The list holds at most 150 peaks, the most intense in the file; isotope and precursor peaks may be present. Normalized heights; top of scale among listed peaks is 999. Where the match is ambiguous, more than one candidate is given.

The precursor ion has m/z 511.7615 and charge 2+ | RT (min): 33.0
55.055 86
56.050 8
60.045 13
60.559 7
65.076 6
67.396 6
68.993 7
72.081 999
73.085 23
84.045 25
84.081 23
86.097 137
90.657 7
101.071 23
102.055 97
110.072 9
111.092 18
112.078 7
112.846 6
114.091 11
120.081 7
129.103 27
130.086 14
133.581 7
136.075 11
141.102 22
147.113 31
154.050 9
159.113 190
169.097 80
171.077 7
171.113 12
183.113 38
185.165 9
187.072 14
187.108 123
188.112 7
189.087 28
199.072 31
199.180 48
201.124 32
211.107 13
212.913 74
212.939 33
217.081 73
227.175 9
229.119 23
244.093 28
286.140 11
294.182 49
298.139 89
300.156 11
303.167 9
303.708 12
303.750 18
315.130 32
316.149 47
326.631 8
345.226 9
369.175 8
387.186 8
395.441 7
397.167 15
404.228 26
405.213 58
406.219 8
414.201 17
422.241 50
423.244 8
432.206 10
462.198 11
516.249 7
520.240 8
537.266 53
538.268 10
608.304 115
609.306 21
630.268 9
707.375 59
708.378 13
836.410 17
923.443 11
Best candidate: VSEVADQFK
Posterior probability: 99%
Chemical formula: C45H71N11O16; Monoisotopic mass: 1021.5080 Da; Precursor mass error: +0.4 ppm; Share of listed intensity explained: 79%; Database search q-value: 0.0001; Measured neutral mass: 1021.508 Da
Marked peaks: imm. S = 60.045 | imm. V = 72.081 | imm. V 13C = 73.085 | imm. E-H2O = 84.045 | imm. K-NH3 = 84.081 | imm. Q = 101.071 | imm. E = 102.055 | imm. F = 120.081 | y1-H2O = 129.103 | y1-NH3 = 130.086 | y1 = 147.113 | a2 = 159.113 | b2-H2O = 169.097 | int. VA = 171.113 | int. AD = 187.072 | b2 = 187.108 | b2 13C = 188.112 | int. SE-CO = 189.087 | int. SE-H2O = 199.072 | int. EV-CO = 201.124 | int. EV-H2O = 211.107 | int. SE = 217.081 | int. EV = 229.119 | int. DQ = 244.093 | int. VAD = 286.140 | y2 = 294.182 | b3-H2O = 298.139 | int. EVA = 300.156 | int. ADQ = 315.130 | b3 = 316.149 | int. SEVA = 387.186 | y3-H2O = 404.228 | y3-NH3 = 405.213 | y3-NH3 13C = 406.219 | int. VADQ = 414.201 | y3 = 422.241 | y3 13C = 423.244 | int. ADQF = 462.198 | y4-NH3 = 520.240 | y4 = 537.266 | y4 13C = 538.268 | y5 = 608.304 | y5 13C = 609.306 | y6 = 707.375 | y6 13C = 708.378 | y7 = 836.410 | y8 = 923.443

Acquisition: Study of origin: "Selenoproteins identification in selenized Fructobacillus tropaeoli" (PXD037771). Source organism: Fructobacillus tropaeoli. The study examines how the lactic acid bacterium Fructobacillus tropaeoli CRL 2034 makes selenoproteins. Cells were grown with 0 or 5 ppm selenium, and their cell-free extracts were separated by size-exclusion chromatography with selenium detection by ICP-MS. The main selenium peak was then digested and analysed by shotgun proteomics. Recorded for this sample: strain: CRL 2034; material: cell-free extract; medium: MRSf; time: 24 h growth; extract: size-exclusion chromatography selenium peak fraction, trypsin digest. The proteins underwent trypsin digestion. The instrument in this experiment was Q Exactive HF; ions were fragmented by HCD.